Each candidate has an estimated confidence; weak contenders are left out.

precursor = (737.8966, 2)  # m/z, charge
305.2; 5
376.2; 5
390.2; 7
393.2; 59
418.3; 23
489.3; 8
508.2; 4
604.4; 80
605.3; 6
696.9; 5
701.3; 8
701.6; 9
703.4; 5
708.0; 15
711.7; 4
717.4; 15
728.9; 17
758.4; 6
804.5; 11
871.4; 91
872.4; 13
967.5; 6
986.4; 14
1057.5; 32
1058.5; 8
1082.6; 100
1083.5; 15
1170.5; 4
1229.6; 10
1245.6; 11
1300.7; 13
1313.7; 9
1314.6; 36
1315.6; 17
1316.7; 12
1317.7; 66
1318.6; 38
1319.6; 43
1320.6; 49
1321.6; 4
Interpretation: [TMTpro]-LADLSYDFAR (prob. 0.99)
Mods: a TMTpro tag on the N-terminus
Calculated monoisotopic mass: 1473.7788 Da
Mass error: -0.1 ppm
Explained intensity: 61%
Backbone bonds with an ion: 9 of 9
Observed mass: 1473.779 Da
Matched peaks:
mz,ion
376.2,y3-NH3
390.2,a1
393.2,y3
418.3,b1
489.3,b2
508.2,y4
604.4,b3
605.3,b3+i
717.4,b4
728.9,parent-H2O^2
758.4,y6
804.5,b5
871.4,y7
872.4,y7+i
967.5,b6
986.4,y8
1057.5,y9
1058.5,y9+i
1082.6,b7
1083.5,b7+i
1229.6,b8
1300.7,b9

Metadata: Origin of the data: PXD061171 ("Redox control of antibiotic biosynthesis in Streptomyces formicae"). Sampled organism(s): Streptomyces formicae. Sample conditions: material: whole-cell biomass; medium: SFM agar; time: 5 days growth. Peptides were generated by digestion with trypsin. Data were collected with CID fragmentation on Orbitrap Eclipse. Fragment tolerance: 0.5 m/z.